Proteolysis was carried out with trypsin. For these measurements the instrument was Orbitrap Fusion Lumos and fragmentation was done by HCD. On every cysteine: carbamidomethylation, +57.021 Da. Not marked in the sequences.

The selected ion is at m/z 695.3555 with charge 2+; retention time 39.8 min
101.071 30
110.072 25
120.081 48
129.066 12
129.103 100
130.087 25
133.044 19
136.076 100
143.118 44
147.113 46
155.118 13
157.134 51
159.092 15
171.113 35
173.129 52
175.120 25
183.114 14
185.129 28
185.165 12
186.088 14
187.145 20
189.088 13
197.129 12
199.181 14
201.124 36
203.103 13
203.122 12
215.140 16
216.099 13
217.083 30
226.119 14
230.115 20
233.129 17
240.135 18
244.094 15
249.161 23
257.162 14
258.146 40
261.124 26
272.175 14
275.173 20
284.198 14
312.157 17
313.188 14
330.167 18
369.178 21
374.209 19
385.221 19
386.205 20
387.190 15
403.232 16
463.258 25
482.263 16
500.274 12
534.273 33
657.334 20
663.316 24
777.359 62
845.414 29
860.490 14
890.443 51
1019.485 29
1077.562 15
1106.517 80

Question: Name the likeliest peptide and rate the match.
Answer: LGISELNEMQQK - 99%

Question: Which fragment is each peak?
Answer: {"y1": 147.113, "y2": 275.173, "y3": 403.232, "y4": 534.273, "y5": 663.316, "y6": 777.359, "y7": 890.443, "y8": 1019.485, "y9": 1106.517, "b2": 171.113, "b3": 284.198, "b5": 500.274, "y1-H2O": 129.103, "y1-NH3": 130.087, "y2-H2O": 257.162, "y2-NH3": 258.146, "y3-H2O": 385.221, "y3-NH3": 386.205, "b5-H2O": 482.263, "a2": 143.118, "internal-ISE-H2O": 312.157, "internal-ISE": 330.167, "internal-GISE": 387.190, "imm Q": 101.071}

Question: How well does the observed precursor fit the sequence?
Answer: We calculate m/z 695.3558, so the error is -0.4 ppm.

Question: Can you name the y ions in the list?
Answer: y1, y2, y3, y4, y5, y6, y7, y8 and y9.

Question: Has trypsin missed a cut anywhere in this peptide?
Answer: No, none.

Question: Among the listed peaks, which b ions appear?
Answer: b2, b3 and b5.